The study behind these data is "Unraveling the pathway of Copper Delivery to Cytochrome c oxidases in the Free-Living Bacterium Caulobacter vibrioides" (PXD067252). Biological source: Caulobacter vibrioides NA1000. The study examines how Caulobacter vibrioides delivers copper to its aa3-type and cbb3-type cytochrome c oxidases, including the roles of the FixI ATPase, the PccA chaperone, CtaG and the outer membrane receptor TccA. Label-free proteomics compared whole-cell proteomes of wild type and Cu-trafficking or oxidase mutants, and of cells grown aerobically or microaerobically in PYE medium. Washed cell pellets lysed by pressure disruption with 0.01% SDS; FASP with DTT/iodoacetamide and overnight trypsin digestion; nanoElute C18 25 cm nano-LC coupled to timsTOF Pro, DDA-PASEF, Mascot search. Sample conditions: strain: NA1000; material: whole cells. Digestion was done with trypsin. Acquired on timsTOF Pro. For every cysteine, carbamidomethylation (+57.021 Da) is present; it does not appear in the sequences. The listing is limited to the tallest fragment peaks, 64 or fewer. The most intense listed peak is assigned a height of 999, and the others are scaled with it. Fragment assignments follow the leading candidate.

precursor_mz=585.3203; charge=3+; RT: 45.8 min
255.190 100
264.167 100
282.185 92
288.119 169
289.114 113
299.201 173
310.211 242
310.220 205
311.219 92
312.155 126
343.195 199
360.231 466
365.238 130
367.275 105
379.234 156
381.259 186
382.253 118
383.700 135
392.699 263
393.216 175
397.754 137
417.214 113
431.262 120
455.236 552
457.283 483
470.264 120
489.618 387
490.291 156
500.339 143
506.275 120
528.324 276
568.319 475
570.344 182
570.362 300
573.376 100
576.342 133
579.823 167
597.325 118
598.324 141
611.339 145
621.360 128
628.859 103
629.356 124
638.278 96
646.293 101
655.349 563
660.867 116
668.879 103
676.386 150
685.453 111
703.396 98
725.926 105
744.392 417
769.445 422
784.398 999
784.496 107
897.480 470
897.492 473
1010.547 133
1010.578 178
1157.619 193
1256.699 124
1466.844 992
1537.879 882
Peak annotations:
mz,ion
784.398,y7
1466.844,y13
1537.879,y14
655.349,y6
455.236,y4
457.283,int PLVF
568.319,y5
897.480,y8
360.231,int LVF
769.445,y14 2+
744.392,b7
489.618,y13 3+
570.362,int PLVFI
392.699,y7 2+
310.211,int PLV
1157.619,y10
1010.578,y9
288.119,b3
676.386,y12-H2O 2+
383.700,y7-H2O 2+
629.356,y11 2+ isotope
1256.699,y11
597.325,b6
628.859,y11 2+
Interpretation: SEAPLVFILESLNHGK
Chance of being right: 0.99
Also possible: none close
PTMs: none; Intensity explained: 62%; Cleavages seen: 10 of 15; Protein match: Amino acid transporter (CCNA_00435, A0A0H3C3Q5); Organism: Caulobacter vibrioides